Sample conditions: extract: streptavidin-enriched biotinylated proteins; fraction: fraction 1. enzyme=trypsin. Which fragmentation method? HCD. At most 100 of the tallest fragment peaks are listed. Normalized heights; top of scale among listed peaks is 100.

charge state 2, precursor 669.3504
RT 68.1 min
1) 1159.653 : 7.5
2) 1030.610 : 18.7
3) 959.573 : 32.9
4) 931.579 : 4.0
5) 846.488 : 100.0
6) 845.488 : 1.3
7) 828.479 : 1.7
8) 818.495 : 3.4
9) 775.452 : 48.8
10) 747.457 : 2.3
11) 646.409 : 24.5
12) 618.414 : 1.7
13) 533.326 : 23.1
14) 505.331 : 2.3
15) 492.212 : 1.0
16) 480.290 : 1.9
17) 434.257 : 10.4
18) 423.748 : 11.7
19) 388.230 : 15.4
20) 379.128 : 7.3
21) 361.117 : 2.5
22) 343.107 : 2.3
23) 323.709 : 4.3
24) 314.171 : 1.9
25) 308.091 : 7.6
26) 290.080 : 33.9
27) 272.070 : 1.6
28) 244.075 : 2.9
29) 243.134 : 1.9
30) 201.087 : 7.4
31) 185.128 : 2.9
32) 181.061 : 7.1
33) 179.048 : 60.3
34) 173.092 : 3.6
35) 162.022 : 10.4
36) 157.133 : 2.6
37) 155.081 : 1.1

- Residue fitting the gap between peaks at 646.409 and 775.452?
  Observed difference: 129.043. Matching residue: glutamate (E). Residue mass: 129.043.

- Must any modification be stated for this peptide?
  Yes; a TMTpro tag on the N-terminus and carbamidomethylation on C9.

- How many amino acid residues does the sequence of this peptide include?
  9 residues in total.

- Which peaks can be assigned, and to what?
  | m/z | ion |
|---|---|
| 179.048 | y(1) +C[Carbamidomethyl] |
| 308.091 | y(2) +E |
| 379.128 | y(3) +A |
| 492.212 | y(4) +I |
| 434.257 | b(1) +[TMTpro]-E |
| 533.326 | b(2) +V |
| 646.409 | b(3) +I |
| 775.452 | b(4) +E |
| 846.488 | b(5) +A |
| 959.573 | b(6) +I |
| 1030.610 | b(7) +A |
| 1159.653 | b(8) +E |
| 290.080 | y(2)-H2O |
| 361.117 | y(3)-H2O |
| 828.479 | b(5)-H2O |
| 505.331 | a(2) |
| 618.414 | a(3) |
| 747.457 | a(4) |
| 818.495 | a(5) |
| 931.579 | a(6) |
| 157.133 | internal AI-CO |
| 173.092 | internal EA-CO |
| 185.128 | internal AI |
| 201.087 | internal EA |
| 243.134 | internal IE |
| 314.171 | internal IEA |

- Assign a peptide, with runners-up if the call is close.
  [TMTpro]-EVIEAIAEC[Carbamidomethyl]
Reliability: secure

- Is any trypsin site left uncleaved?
  None.